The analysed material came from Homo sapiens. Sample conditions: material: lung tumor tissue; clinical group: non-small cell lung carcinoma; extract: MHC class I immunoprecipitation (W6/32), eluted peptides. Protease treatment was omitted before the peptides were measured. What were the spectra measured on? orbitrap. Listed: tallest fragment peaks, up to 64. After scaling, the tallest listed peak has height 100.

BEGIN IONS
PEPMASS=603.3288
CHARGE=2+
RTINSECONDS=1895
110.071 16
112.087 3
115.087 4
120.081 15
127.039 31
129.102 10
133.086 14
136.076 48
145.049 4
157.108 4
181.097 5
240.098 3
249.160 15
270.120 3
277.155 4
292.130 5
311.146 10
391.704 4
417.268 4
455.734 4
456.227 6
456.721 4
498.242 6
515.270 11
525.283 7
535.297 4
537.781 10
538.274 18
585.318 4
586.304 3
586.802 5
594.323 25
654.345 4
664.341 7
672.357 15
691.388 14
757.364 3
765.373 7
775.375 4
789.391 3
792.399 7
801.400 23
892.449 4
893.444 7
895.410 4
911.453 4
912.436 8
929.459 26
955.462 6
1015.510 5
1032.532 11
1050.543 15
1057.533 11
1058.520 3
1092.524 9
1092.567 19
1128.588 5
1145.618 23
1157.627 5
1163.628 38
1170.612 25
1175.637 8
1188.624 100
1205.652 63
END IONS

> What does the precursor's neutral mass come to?
That works out to 1204.643 Da: (m/z − 1.00728) × 2.

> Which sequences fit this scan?
1. RRSDRQQFL, probability 99%

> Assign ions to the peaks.
- immonium R-NH3, 112.087
- immonium F, 120.081
- b6-NH3++, 391.704
- b7-NH3++, 455.734
- b4-NH3, 498.242
- b4, 515.270
- y8++, 525.283
- y4, 535.297
- b8++, 537.781
- precursor-H2O++, 594.323
- b5-NH3, 654.345
- y5, 691.388
- y6-NH3, 789.391
- y7, 893.444
- y8-NH3, 1032.532
- b8-NH3, 1057.533
- precursor, 1205.652
Likely co-fragmented peptide: IYQEFVRNH (2+), giving y2 270.120, b2 277.155, y5 672.357, y6 801.400, y7 929.459, b8 1050.543, y8 1092.524